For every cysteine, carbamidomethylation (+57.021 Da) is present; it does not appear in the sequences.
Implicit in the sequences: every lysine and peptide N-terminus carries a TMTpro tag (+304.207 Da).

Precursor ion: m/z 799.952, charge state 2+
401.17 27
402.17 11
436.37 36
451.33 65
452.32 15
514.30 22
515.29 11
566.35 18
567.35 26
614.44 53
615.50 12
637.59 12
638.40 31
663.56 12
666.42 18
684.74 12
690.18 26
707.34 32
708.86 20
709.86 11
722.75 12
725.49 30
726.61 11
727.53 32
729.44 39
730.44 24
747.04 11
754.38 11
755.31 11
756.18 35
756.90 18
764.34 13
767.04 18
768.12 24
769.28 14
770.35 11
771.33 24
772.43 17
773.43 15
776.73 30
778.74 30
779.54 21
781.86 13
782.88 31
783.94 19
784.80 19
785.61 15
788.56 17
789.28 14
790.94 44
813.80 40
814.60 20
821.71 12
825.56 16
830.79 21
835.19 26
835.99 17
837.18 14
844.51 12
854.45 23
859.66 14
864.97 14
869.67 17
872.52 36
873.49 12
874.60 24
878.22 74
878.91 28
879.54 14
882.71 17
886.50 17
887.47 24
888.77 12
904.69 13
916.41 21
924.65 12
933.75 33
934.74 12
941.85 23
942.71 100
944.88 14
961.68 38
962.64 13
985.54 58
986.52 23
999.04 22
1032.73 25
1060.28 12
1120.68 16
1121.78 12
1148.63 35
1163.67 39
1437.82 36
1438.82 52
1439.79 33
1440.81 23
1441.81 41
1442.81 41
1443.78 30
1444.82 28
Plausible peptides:
  MMASFLYK - 0.99
Modifications: only the fixed ones
Formula: C62[13C]14H121N11[15N]4O17S2
Calculated monoisotopic mass: 1597.8857 Da
Cleavages seen: 7 of 7
Source protein: Plasma protease C1 inhibitor (Serping1, Q6P734)
Observed mass: 1597.889 Da
Order taken from the database: none
Explained peaks: 451.33 is y1; 614.44 is y2; 727.53 is y3; 874.60 is y4; 961.68 is y5; 1032.73 is y6; 1163.67 is y7; 436.37 is b1; 567.35 is b2; 638.40 is b3; 725.49 is b4; 872.52 is b5; 985.54 is b6; 1148.63 is b7; 854.45 is b5-H2O; 790.94 is parent-H2O++; 452.32 is y1 isotope; 615.50 is y2 isotope; 726.61 is b4 isotope; 873.49 is b5 isotope; 962.64 is y5 isotope; 986.52 is b6 isotope

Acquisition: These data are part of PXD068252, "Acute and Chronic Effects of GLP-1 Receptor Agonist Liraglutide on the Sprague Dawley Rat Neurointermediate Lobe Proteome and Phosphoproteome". Species: Rattus norvegicus. Recorded for this sample: material: neurointermediate lobe of pituitary; strain: Sprague Dawley; fraction: 12. Enzyme: trypsin. How were the spectra acquired? On Orbitrap Fusion Lumos, using CID. The fragment scans are low resolution (about ±0.5 m/z).